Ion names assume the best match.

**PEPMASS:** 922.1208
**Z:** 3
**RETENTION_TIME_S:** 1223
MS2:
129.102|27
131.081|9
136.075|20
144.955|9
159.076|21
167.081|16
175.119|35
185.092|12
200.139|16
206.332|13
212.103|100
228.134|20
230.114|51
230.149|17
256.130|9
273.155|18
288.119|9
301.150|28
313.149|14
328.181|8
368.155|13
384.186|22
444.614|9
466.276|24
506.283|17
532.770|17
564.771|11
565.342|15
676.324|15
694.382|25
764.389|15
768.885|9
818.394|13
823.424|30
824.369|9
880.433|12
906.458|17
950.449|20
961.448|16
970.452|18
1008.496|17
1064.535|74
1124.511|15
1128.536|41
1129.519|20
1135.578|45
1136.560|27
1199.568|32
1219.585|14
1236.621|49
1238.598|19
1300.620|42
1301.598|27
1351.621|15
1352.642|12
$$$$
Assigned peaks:
175.119,y1 +R
466.276,y3 +YK
565.342,y4 +V
694.382,y5 +E
823.424,y6 +E
970.452,y7 +M(ox)
1128.536,y9 +GT
564.771,y9^2+
1199.568,y10 +A
1300.620,y11 +T
764.389,y13^2+ +NI
159.076,b2 +AS
230.114,b3 +A
301.150,b4 +A
961.448,b11
1124.511,b12 +Y
676.324,b14^2+ +LN
1064.535,y9-CH4SO
532.770,y9-CH4SO^2+
1135.578,y10-CH4SO
1236.621,y11-CH4SO
212.103,b3-H2O
384.186,b5-H2O
1219.585,b13-H2O
131.081,a2
273.155,a4
200.139,LN-CO internal
228.134,LN internal
230.149,TK internal
288.119,TGE internal
136.075,imm. Y
ID: ASAATGETKGSYLNITAGTM(ox)EEVYKR
Certainty: very strong, 99%
Modifications: oxidation on M20 | Formula: C117H190N32O43S | Calculated monoisotopic mass: 2763.3385 Da | Mass error: +0.7 ppm | Matched intensity: 70% | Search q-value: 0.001 | Taxon: Phaeodactylum tricornutum | Precursor neutral mass: 2763.341 Da | Stretches of unproven order: A1-S2, T5-S11, G18-T19, Y24-K25

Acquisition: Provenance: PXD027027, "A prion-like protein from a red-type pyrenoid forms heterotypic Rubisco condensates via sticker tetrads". Sampled organism(s): Phaeodactylum tricornutum CCAP 1055/1. Cleavage enzyme: trypsin. Acquisition: HCD on Q Exactive.